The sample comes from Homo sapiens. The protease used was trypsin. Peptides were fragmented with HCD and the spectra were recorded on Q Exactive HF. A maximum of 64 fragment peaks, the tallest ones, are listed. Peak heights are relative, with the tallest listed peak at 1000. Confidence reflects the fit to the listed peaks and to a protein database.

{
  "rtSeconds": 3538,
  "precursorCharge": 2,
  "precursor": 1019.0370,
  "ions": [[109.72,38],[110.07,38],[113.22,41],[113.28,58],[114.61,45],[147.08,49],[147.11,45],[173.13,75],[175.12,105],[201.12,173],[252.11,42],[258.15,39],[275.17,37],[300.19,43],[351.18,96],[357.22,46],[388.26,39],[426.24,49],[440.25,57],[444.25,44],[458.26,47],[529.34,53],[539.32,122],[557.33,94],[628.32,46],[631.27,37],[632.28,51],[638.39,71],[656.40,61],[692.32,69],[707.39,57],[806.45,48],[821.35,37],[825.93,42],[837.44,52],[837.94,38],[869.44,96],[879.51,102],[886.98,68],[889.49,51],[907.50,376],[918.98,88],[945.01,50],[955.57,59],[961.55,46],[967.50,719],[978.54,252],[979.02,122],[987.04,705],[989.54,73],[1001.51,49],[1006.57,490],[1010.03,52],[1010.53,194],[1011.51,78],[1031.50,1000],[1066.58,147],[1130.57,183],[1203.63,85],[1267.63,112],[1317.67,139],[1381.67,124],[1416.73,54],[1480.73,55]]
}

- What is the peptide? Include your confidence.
  TVVSGLVNHVPLEQM[Oxidation]QNR, probability 0.99

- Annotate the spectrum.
  175.12 = y1; 692.32 = y5; 1031.50 = y8; 1130.57 = y9; 1267.63 = y10; 1381.67 = y11; 1480.73 = y12; 825.93 = y14²⁺; 869.44 = y15²⁺; 918.98 = y16²⁺; 201.12 = b2; 300.19 = b3; 444.25 = b5; 557.33 = b6; 656.40 = b7; 907.50 = b9; 1006.57 = b10; 628.32 = y5-CH4SO; 967.50 = y8-CH4SO; 1066.58 = y9-CH4SO; 1203.63 = y10-CH4SO; 1317.67 = y11-CH4SO; 1416.73 = y12-CH4SO; 837.44 = y15-CH4SO²⁺; 886.98 = y16-CH4SO²⁺; 426.24 = b5-H2O; 539.32 = b6-H2O; 638.39 = b7-H2O; 889.49 = b9-H2O; 989.54 = b10-NH3; 173.13 = a2; 529.34 = a6; 879.51 = a9; 987.04 = p-CH4SO²⁺; 1010.03 = p-H2O²⁺; 1010.53 = p-NH3²⁺; 252.11 = int NH; 258.15 = int SGL; 351.18 = int VNH; 357.22 = int VSGL; 110.07 = imm H